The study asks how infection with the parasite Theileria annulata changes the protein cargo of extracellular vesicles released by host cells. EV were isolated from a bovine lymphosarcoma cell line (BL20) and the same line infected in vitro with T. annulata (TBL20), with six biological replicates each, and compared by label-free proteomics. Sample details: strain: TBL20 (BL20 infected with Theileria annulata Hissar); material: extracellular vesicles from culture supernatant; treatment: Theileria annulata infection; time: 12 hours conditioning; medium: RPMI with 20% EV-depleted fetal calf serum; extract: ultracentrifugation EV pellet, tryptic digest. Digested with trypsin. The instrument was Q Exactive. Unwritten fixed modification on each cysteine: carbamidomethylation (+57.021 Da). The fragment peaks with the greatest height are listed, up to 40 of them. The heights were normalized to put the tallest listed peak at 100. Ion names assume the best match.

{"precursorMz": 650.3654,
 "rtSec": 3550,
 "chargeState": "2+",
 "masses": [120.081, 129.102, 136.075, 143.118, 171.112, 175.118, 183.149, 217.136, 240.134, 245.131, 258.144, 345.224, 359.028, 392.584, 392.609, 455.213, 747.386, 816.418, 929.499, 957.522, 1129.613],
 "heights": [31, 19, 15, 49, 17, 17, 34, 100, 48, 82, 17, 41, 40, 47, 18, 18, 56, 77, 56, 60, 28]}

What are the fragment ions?
175.118 (y1); 345.224 (y3); 816.418 (y7); 929.499 (y8); 1129.613 (y10); 171.112 (b2); 258.144 (b3); 240.134 (b3-H2O); 143.118 (a2)

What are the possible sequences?
AVSLINEIDIGR, probability 99%

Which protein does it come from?
COMM domain containing 10 (COMMD10, A4FUB5), residues 18 to 29.

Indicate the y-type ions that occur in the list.
y1, y3, y7, y8 and y10.

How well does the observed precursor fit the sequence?
Computed m/z 650.3670, giving -2.4 ppm error.

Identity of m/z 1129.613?
The annotation at m/z 1129.613 is y10, which stands for the last 10 residues (SLINEIDIGR), charge 1+.